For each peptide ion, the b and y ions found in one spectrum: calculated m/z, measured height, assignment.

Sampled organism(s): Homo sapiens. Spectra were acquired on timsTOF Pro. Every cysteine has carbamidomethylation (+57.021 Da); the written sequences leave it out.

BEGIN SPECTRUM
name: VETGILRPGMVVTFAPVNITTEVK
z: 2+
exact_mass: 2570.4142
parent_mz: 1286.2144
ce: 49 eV
mz	Abund	Ion
246.181	100.0	y(2)
330.166	37.7	b(3)
375.224	90.3	y(3)
476.271	91.2	y(4)
500.271	57.0	b(5)
577.319	91.2	y(5)
613.356	25.4	b(6)
690.403	30.7	y(6)
769.457	55.3	b(7)
804.446	76.3	y(7)
903.515	46.5	y(8)
1000.567	78.1	y(9)
1054.571	55.3	b(10)
1071.604	63.1	y(10)
1153.640	24.6	b(11)
1218.673	9.6	y(11)
1252.708	10.5	b(12)
1319.721	8.8	y(12)
1353.756	8.8	b(13)
1418.789	49.1	y(13)
1500.824	36.0	b(14)
1571.861	46.5	b(15)
END SPECTRUM

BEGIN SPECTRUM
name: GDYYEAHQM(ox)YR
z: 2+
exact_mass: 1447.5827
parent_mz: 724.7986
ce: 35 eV
mz	Abund	Ion
336.119	26.1	b(3)
338.182	36.4	y(2)
485.218	53.4	y(3)
499.182	80.7	b(4)
613.276	100.0	y(4)
628.225	44.3	b(5)
699.262	34.1	b(6)
750.335	58.0	y(5)
821.372	51.1	y(6)
836.321	53.4	b(7)
950.415	65.9	y(7)
964.380	33.0	b(8)
1113.478	11.4	y(8)
END SPECTRUM

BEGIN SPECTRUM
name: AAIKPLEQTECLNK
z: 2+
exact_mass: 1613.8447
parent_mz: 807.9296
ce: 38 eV
mz	Abund	Ion
261.156	58.3	y(2)
374.240	100.0	y(3)
384.261	10.4	b(4)
481.313	26.0	b(5)
534.270	49.0	y(4)
594.397	37.5	b(6)
663.313	84.4	y(5)
723.440	50.0	b(7)
764.361	59.4	y(6)
892.419	40.6	y(7)
952.546	38.5	b(9)
1021.462	21.9	y(8)
1081.589	43.8	b(10)
1134.546	53.1	y(9)
1231.599	80.2	y(10)
1359.694	22.9	y(11)
1472.778	24.0	y(12)
END SPECTRUM

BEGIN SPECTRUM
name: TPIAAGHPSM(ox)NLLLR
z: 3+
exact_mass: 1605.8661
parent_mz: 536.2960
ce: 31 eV
mz	Abund	Ion
288.203	27.9	y(2)
312.192	62.0	b(3)
383.229	36.7	b(4)
388.228	35.4	y(6)(2+)
401.287	38.6	y(3)
480.271	100.0	y(8)(2+)
511.287	46.8	b(6)
514.371	51.9	y(4)
547.258	22.8	b(11)(2+)
548.800	17.7	y(9)(2+)
577.311	65.8	y(10)(2+)
603.800	44.3	b(12)(2+)
612.830	43.7	y(11)(2+)
628.414	88.6	y(5)
648.346	38.0	b(7)
648.348	58.3	y(12)(2+)
660.342	45.6	b(13)(2+)
704.890	56.3	y(13)(2+)
753.417	33.5	y(14)(2+)
775.449	7.0	y(6)
862.482	35.4	y(7)
959.534	74.1	y(8)
END SPECTRUM

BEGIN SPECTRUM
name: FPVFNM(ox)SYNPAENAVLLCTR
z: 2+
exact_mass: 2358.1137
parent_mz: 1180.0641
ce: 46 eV
mz	Abund	Ion
245.128	100.0	b(2)
344.197	12.8	b(3)
436.197	94.2	y(3)
491.265	40.7	b(4)
549.281	53.5	y(4)
605.308	83.7	b(5)
662.365	80.2	y(5)
752.344	25.6	b(6)
761.434	25.6	y(6)
832.471	24.4	y(7)
839.376	33.7	b(7)
946.514	65.1	y(8)
1002.439	11.6	b(8)
1075.556	25.6	y(9)
1116.482	51.2	b(9)
1243.646	60.4	y(11)
1284.572	90.7	b(11)
1357.689	53.5	y(12)
1607.785	11.6	y(14)
END SPECTRUM

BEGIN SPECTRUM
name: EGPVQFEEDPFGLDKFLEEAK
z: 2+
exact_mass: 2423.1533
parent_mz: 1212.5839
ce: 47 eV
mz	Abund	Ion
218.150	63.1	y(2)
476.235	100.0	y(4)
589.319	56.9	y(5)
736.388	75.4	y(6)
787.362	18.5	b(7)
864.483	32.3	y(7)
916.405	72.3	b(8)
979.509	70.8	y(8)
1031.432	90.8	b(9)
1092.594	46.1	y(9)
1149.615	16.9	y(10)
1332.574	20.0	b(12)
1393.736	43.1	y(12)
1560.685	21.5	b(14)
END SPECTRUM

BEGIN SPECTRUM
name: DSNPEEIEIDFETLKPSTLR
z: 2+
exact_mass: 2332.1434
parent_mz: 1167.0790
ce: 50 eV
mz	Abund	Ion
288.203	33.1	y(2)
317.109	42.0	b(3)
389.251	31.4	y(3)
476.283	21.3	y(4)
543.205	30.2	b(5)
573.336	100.0	y(5)
672.247	60.9	b(6)
701.430	47.3	y(6)
785.331	73.4	b(7)
914.374	16.0	b(8)
915.562	27.2	y(8)
1027.458	26.6	b(9)
1044.605	14.8	y(9)
1191.673	17.2	y(10)
1289.553	5.9	b(11)
1306.700	26.6	y(11)
1548.827	8.9	y(13)
END SPECTRUM